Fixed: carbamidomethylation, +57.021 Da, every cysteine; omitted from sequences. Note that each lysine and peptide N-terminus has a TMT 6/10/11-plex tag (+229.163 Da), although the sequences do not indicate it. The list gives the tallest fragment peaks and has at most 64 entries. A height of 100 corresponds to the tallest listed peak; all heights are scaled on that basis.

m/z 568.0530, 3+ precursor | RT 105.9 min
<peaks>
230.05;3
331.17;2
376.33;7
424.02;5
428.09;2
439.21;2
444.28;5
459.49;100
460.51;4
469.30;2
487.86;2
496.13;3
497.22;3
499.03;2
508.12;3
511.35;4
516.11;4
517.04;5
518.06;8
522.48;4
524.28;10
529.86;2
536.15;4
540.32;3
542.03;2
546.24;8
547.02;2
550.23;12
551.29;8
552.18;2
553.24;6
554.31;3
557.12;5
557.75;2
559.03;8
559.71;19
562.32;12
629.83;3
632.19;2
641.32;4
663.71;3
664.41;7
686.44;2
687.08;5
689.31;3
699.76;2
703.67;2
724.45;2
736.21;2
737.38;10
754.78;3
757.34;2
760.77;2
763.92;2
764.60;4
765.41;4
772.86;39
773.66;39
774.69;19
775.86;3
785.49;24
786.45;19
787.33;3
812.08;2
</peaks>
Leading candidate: TLILDALKK (almost certain, 99%)
Error: -0.1 ppm
Backbone bonds with an ion: 4 of 8
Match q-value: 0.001
Source protein: Transcription factor HES-1 (HES1, Q14469)
Protein positions: 59-67
Taxon: Homo sapiens
Precursor neutral mass: 1701.137 Da
Annotation: y4^2 459.49, b5 785.49, precursor-H2O^3 562.32, y1 376.33, b2 444.28, b1 331.17

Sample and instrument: Sampled organism(s): Homo sapiens. Recorded for this sample: fraction: 18. The proteins underwent trypsin digestion. Data were collected with CID fragmentation on Orbitrap Fusion Lumos. Fragment m/z values are accurate only to about 0.5.